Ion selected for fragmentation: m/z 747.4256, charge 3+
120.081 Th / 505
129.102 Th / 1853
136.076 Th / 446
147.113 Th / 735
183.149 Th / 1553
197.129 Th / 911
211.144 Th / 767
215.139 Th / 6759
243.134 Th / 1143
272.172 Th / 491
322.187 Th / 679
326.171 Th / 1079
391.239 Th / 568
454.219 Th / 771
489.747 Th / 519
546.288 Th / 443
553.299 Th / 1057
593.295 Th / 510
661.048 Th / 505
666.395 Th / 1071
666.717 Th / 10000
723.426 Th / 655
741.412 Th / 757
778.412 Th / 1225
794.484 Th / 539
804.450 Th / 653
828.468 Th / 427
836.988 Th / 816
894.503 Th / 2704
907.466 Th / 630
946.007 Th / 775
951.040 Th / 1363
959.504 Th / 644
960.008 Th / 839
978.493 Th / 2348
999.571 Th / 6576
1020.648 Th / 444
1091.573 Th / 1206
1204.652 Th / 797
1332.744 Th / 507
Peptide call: EIPLDQVLKILAEGKSDLMK (99%)
Modified residues: none
Elemental formula: C100H174N24O31S
Mass error: +2.3 ppm
Explained intensity: 84%
Bond coverage: 14 of 19
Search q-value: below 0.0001
Protein match: DNA topoisomerase (Amuc_0898, B2UQJ6)
Residues: 775-794
Interpreted peaks:
120.081 Th / 505 = none
129.102 Th / 1853 = y(1)-H2O
136.076 Th / 446 = none
147.113 Th / 735 = y(1)
183.149 Th / 1553 = int IP-CO
197.129 Th / 911 = none
211.144 Th / 767 = int IP
215.139 Th / 6759 = a(2)
243.134 Th / 1143 = b(2)
272.172 Th / 491 = none
322.187 Th / 679 = none
326.171 Th / 1079 = int PLD
391.239 Th / 568 = y(3)
454.219 Th / 771 = none
489.747 Th / 519 = y(9)++
546.288 Th / 443 = y(10)++
553.299 Th / 1057 = int PLDQV
593.295 Th / 510 = y(5)
661.048 Th / 505 = none
666.395 Th / 1071 = none
666.717 Th / 10000 = y(18)+++
723.426 Th / 655 = y(13)++
741.412 Th / 757 = parent-H2O+++
778.412 Th / 1225 = y(7)
794.484 Th / 539 = none
804.450 Th / 653 = none
828.468 Th / 427 = y(15)-NH3++
836.988 Th / 816 = y(15)++
894.503 Th / 2704 = y(16)++
907.466 Th / 630 = y(8)
946.007 Th / 775 = none
951.040 Th / 1363 = y(17)++
959.504 Th / 644 = none
960.008 Th / 839 = none
978.493 Th / 2348 = y(9)
999.571 Th / 6576 = y(18)++
1020.648 Th / 444 = none
1091.573 Th / 1206 = y(10)
1204.652 Th / 797 = y(11)
1332.744 Th / 507 = y(12)

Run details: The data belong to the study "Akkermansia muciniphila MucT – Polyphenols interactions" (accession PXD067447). In terms of species, the sample is from Akkermansia muciniphila ATCC BAA-835. The sample: strain: MucT (ATCC BAA-835); material: cells; medium: basal medium; treatment: vehicle control; time: 12 h. Peptides were produced with trypsin as the protease. Spectra from Orbitrap Exploris 480, fragmentation method HCD.